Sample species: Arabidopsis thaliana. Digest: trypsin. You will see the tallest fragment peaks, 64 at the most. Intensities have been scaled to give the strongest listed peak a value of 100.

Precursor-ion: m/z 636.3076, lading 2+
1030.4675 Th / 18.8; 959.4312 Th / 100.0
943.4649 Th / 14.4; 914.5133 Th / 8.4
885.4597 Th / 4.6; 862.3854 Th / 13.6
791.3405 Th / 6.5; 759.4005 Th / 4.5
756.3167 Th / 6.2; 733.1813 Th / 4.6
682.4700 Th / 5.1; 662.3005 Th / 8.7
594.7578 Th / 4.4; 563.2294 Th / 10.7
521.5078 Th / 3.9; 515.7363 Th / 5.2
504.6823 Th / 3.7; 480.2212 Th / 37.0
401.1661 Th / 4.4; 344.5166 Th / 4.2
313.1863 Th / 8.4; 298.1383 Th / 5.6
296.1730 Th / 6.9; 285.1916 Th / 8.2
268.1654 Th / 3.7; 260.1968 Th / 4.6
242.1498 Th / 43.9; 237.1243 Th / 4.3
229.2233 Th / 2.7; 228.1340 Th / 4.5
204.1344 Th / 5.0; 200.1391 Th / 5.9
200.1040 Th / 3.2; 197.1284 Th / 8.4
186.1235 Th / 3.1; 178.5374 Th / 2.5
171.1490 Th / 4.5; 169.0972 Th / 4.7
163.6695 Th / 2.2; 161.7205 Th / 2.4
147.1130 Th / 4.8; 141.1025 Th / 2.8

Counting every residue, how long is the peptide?
Number of residues: 13.

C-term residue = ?
The residue is lysine (K).

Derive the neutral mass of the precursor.
1270.601 Da, calculated as (m/z − 1.00728) × 2.

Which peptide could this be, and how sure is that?
AGLAPAEVDEDGK
Estimated probability: 0.99

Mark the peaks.
* 141.1025 = internal-AP-CO
* 147.1130 = y1
* 169.0972 = internal-AP
* 186.1235 = y2-H2O
* 204.1344 = y2
* 242.1498 = b3
* 285.1916 = a4
* 298.1383 = internal-PAE
* 313.1863 = b4
* 480.2212 = y9²⁺
* 515.7363 = y10²⁺
* 563.2294 = y5
* 662.3005 = y6
* 791.3405 = y7
* 862.3854 = y8
* 959.4312 = y9
* 1030.4675 = y10

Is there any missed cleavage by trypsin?
Zero missed sites.